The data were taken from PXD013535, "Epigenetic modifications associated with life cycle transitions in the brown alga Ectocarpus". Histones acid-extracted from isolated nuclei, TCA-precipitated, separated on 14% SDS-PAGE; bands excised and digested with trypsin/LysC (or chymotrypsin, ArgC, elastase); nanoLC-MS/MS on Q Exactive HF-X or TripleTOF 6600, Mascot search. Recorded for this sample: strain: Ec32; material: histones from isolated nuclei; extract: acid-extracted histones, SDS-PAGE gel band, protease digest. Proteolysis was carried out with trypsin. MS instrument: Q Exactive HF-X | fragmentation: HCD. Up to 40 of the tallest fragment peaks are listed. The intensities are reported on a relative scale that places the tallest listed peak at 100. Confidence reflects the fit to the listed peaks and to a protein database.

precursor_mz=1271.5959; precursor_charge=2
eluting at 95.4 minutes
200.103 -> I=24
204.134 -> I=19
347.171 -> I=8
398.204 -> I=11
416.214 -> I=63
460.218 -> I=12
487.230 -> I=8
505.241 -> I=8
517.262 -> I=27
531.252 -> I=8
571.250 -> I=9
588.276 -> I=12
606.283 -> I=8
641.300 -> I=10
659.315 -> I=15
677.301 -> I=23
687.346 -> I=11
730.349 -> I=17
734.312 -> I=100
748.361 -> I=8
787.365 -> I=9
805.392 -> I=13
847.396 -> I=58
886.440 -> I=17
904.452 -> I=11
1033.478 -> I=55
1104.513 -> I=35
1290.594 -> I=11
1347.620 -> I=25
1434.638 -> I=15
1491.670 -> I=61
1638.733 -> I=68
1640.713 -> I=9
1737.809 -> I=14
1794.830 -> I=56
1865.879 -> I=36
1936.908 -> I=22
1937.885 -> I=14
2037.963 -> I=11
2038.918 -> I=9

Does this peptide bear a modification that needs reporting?
Yes, this peptide carries carbamidomethylation on C20.

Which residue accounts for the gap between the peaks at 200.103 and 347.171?
With a residue mass of 147.068, phenylalanine (F) matches the gap of 147.068.

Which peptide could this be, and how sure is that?
1) AQFGTTAAGVFGSGWAWLGC(cam)TPDGK (prob. 0.99)

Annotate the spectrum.
b2 at 200.103 | y2 at 204.134 | b3 at 347.171 | y4-H2O at 398.204 | y4 at 416.214 | b5-H2O at 487.230 | b5 at 505.241 | y5 at 517.262 | b6-H2O at 588.276 | b6 at 606.283 | b7-H2O at 659.315 | y6 at 677.301 | b8-H2O at 730.349 | y7 at 734.312 | b8 at 748.361 | b9-H2O at 787.365 | b9 at 805.392 | y8 at 847.396 | b10-H2O at 886.440 | b10 at 904.452 | y9 at 1033.478 | y10 at 1104.513 | y11 at 1290.594 | y12 at 1347.620 | y13 at 1434.638 | y14 at 1491.670 | y15 at 1638.733 | y16 at 1737.809 | y17 at 1794.830 | b19 at 1865.879 | y19 at 1936.908 | y20 at 2037.963

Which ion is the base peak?
m/z 734.312: y7, the last 7 residues (GCTPDGK), charge 1+.

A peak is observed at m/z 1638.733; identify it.
m/z 1638.733 is identified as y15, representing the last 15 residues (FGSGWAWLGCTPDGK), charge 1+.